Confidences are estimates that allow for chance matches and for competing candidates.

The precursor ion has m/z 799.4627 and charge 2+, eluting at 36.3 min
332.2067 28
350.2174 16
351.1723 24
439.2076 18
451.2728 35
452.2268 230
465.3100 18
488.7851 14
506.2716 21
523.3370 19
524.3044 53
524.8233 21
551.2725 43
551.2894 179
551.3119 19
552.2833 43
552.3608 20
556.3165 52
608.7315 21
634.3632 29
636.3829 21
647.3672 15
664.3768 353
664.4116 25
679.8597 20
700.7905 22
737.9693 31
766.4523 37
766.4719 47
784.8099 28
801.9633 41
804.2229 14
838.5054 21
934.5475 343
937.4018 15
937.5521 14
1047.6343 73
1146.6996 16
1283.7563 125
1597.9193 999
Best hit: GGSIHVLPAPIPNAVR 0.90
Mods: none; Formula: C72H120N22O19; Theoretical neutral mass: 1596.9100 Da; Precursor mass error: +0.5 ppm; Explained intensity: 77%; Backbone bonds with an ion: 6 of 15; Protein match: D-alanine--D-alanine ligase (ddl, Q9A5A9); Position in protein: 227-242; Taxon: Caulobacter vibrioides; Residues whose order the peaks leave open: G1-I4, P8-A9, P10-I11, P12-R16
Annotated peaks:
ion	m/z
int(IHV)	350.22
b_5	452.23
b_6	551.29
y_5	556.32
a_7	636.38
b_7	664.38
y_7	766.45
y_9	934.55
y_10	1047.63
y_11	1146.70
y_12	1283.76
parent	1597.92

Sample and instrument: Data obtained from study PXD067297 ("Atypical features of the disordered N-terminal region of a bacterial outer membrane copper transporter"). Species: Caulobacter vibrioides NA1000. Sample details: strain: NA1000; medium: PYE. Protein digestion was performed with trypsin. The spectra were recorded on timsTOF Pro.